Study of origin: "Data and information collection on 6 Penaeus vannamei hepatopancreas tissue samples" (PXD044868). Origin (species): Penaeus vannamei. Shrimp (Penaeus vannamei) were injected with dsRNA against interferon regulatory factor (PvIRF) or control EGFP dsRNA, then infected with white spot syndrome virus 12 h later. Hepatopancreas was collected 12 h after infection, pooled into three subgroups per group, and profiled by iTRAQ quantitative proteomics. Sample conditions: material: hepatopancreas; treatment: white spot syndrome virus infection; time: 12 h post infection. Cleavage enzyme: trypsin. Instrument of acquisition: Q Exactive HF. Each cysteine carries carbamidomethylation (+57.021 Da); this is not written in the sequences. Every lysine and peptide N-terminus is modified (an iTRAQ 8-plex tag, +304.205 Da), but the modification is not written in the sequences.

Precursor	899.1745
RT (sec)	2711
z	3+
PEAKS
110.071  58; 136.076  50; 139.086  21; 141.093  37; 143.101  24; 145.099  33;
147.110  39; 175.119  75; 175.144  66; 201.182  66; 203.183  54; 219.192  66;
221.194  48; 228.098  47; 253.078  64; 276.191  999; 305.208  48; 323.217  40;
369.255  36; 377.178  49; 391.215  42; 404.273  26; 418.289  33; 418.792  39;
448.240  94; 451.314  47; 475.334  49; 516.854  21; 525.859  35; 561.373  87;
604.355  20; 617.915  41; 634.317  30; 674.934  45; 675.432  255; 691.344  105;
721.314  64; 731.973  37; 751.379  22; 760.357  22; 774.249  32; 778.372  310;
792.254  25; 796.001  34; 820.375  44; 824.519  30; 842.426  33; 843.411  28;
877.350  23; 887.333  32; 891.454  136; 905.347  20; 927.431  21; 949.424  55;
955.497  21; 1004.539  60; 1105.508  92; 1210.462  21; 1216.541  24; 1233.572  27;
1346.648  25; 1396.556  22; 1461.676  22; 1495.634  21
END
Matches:
1. KVLTAIDIQGVEVGTADSDR (near certain)
PTMs: only the fixed ones
Monoisotopic mass: 2694.5013 Da
Source protein: Dolichyl-diphosphooligosaccharide--protein glycosyltransferase subunit 2 (C7M84_014726, A0A3R7QH39)
Position in protein: 398-417
Protein's organism: Penaeus vannamei
Precursor neutral mass: 2694.502 Da
Peptide ends: one end was not made by the enzyme
Order not fixed by the main ion series: G14-D17, S18-D19
Annotated peaks:
* 675.432 = b7^2
* 1105.508 = y11
* 561.373 = b5^2
* 175.119 = y1
* 721.314 = y7
* 949.424 = y9
* 475.334 = b3^2
* 377.178 = y3
* 820.375 = y8
* 617.915 = b6^2
* 418.792 = b2^2
* 731.973 = b8^2
* 369.255 = b1^2
* 525.859 = b4^2
* 796.001 = b9^2
* 824.519 = b10^2
* 1233.572 = y12
* 1346.648 = y13
* 1216.541 = y12-NH3
* 1461.676 = y14
* 516.854 = b4-H2O^2